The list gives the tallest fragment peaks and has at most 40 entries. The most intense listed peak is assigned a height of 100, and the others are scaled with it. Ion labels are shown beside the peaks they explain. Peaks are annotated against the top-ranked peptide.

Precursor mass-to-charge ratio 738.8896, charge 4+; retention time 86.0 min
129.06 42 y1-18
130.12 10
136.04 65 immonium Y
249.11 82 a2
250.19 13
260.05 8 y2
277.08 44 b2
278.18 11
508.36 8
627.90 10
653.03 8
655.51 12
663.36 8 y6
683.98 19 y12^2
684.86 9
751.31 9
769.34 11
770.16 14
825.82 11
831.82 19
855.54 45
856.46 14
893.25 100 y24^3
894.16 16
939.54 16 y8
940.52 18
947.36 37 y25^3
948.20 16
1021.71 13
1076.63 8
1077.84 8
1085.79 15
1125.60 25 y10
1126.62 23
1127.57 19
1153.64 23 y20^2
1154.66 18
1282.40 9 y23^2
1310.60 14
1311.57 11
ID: IYIASVHQDLSDEDIKSVFEAFGKIK
P(correct): 0.90
PTMs: none
Molecular formula: C135H210N32O42
Precursor mass error: +0.4 ppm
Share of listed intensity explained: 56%
Backbone bonds with an ion: 9 of 25
Measured neutral mass: 2951.529 Da

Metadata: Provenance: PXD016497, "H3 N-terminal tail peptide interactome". The material is from Xenopus laevis. The study asks why the histone variant H3.3, and in particular its serine 31, is required for Xenopus gastrulation. Biotinylated H3.3 N-terminal tail peptides (wild type, S31A, phospho-mimic S31D) were used as baits in pull-downs from interphase or mitotic Xenopus egg extracts to identify proteins attracted or repelled by the S31 change. The sample: material: egg extract; extract: biotinylated H3.3 N-terminal tail peptide pull-down, streptavidin beads. Proteins were cut into peptides with trypsin. Instrument and fragmentation method: Orbitrap Fusion, HCD. Fragment tolerance: 0.5 m/z.